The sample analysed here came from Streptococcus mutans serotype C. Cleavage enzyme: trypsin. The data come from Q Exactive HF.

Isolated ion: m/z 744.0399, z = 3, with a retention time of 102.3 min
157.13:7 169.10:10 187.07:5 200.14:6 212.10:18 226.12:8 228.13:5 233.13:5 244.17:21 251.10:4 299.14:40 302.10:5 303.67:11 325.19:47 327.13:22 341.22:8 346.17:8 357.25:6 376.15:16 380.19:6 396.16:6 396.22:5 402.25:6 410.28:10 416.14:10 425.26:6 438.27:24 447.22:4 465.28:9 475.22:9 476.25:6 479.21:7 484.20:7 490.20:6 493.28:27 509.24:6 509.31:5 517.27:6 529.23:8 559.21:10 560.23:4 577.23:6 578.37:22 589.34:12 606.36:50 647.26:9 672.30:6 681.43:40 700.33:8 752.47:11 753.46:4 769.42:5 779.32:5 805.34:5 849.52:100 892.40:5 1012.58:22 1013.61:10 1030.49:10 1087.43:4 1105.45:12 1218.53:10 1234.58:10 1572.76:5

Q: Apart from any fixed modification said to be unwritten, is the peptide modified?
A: Negative.

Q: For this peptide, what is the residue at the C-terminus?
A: K (lysine).

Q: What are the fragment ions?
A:
244.17 → y2
357.25 → y3
681.43 → y6
341.22 → y6²⁺
752.47 → y7
849.52 → y8
425.26 → y8²⁺
1012.58 → y9
327.13 → b2
490.20 → b3
577.23 → b4
805.34 → b6
1105.45 → b9
1218.53 → b10
559.21 → b4-H2O
672.30 → b5-H2O
1087.43 → b9-H2O
299.14 → a2
169.10 → PA internal
187.07 → GE internal
200.14 → NI-CO internal
212.10 → PN internal
228.13 → NI internal
251.10 → YS internal
302.10 → DGE internal
325.19 → PNL internal
380.19 → PAPN internal
396.22 → APNL internal
416.14 → DGEN internal
438.27 → PNLL internal
479.21 → YSID internal
493.28 → PAPNL internal
606.36 → PAPNLL internal

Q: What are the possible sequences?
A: YYYSIDGENIYPAPNLLPK, almost certain